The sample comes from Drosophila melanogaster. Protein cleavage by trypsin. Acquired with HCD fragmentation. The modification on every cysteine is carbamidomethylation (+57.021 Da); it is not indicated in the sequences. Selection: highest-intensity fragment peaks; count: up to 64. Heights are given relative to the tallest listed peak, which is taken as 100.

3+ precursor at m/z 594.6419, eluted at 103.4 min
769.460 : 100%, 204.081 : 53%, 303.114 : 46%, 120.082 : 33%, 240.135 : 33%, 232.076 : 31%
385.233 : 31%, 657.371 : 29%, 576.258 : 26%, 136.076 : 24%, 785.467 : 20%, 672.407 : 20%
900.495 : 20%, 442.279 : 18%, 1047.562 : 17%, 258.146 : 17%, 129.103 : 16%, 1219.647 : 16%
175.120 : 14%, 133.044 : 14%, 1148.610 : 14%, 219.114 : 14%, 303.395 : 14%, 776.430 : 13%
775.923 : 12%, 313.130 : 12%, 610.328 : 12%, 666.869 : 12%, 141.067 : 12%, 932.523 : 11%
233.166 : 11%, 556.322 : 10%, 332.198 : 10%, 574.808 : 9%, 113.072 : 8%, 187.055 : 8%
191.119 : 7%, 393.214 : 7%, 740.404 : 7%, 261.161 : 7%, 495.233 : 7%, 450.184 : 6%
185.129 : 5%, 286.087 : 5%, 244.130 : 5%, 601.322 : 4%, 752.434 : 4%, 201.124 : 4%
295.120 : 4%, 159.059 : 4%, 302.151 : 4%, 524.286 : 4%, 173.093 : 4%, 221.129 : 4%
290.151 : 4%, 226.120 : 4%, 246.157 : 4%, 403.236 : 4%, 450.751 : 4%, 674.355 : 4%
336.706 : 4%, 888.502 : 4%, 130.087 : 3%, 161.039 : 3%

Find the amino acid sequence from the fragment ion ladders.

The neutral mass is 1780.904 Da for the 3+ precursor at m/z 594.6419.

The y series is read from the C-terminus and starts from water plus a proton (19.018):
y1 175.120: +156.102 = R
y2 246.157: +71.037 = A
y4 442.279: +196.122 = tentatively P + V, order unknown
y5 556.322: +114.043 = N
y6 657.371: +101.049 = T
y7 785.467: +128.096 = K
y8 900.495: +115.028 = D
y9 1047.562: +147.067 = F
y10 1148.610: +101.048 = T
y11 1219.647: +71.037 = A
Step from the final y ion to the whole peptide (MH+): 562.26 = unidentified residues

b fragments, read from the N-terminus, starting with one proton (1.007):
b2 232.076: +231.069 = tentatively A + C(+57.02), order unknown
b3 303.114: +71.038 = A
b4 450.184: +147.070 = F

Joining the ladders at b 450.184 and y 1219.647: 113.09 = L/I

These steps get as far as <231.069>AFLATFDKTN<196.122>AR, leaving the gaps open. L = Leu or Ile.

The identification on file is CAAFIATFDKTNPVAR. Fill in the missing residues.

231.069 = C[Carbamidomethyl]A (calculated 231.068)
196.122 = PV (calculated 196.121)
The whole peptide comes to 1780.893 Da, against 1780.904 measured.

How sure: 0.99
Peak assignments:
120.082 imm F
133.044 a(1)
173.093 int AT
175.120 y(1)
185.129 int IA
191.119 int AF-28
204.081 a(2)
219.114 int AF
232.076 b(2)
233.166 int FI-28
244.130 int DK
246.157 y(2)
261.161 int FI
290.151 int AAF
303.114 b(3)
332.198 int AFI
403.236 int AAFI
442.279 y(4)
450.184 b(4)
450.751 y(8)(2+)
524.286 y(9)(2+)
556.322 y(5)
574.808 y(10)(2+)
601.322 y(11)-18(2+)
610.328 y(11)(2+)
657.371 y(6)
666.869 y(12)(2+)
740.404 y(13)(2+)
775.923 y(14)(2+)
776.430 y(14)(2+) M+1
785.467 y(7)
900.495 y(8)
1047.562 y(9)
1148.610 y(10)
1219.647 y(11)
Probable co-eluting peptide: GSLYPPLSSIR, 2+, precursor 595.34. Ions: b(3) 258.146, y(6) 672.407, y(7) 769.460, y(8) 932.523